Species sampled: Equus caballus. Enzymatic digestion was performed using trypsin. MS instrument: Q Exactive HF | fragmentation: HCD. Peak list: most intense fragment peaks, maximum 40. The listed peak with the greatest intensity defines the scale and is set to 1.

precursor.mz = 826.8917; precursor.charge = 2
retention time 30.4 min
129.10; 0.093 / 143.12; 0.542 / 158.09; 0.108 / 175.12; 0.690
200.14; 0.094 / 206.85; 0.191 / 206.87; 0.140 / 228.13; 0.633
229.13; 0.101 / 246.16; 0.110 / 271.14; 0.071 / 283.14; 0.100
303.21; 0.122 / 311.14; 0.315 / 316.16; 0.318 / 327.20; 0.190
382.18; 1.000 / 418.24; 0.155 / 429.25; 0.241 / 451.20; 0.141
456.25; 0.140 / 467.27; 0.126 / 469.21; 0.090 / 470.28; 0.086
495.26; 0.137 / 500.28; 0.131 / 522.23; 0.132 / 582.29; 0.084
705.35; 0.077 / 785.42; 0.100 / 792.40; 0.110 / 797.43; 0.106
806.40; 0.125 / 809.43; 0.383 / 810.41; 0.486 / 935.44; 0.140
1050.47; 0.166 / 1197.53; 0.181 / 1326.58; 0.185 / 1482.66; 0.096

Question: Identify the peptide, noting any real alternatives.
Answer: [Carbamidomethyl]-LGVEFDETTADDRK (very likely)

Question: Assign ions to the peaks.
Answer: b_2 228.13; a_1 143.12; b_3 327.20; y_11 1326.58; y_10 1197.53; y_9 1050.47; y_3 418.24; y_8 935.44; b_4 456.25; y_7 806.40; y_2 303.21; y_13 1482.66; a_2 200.14; y_1-H2O 129.10; y_6 705.35

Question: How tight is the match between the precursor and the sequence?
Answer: Computed m/z 826.8917, giving -0.1 ppm error.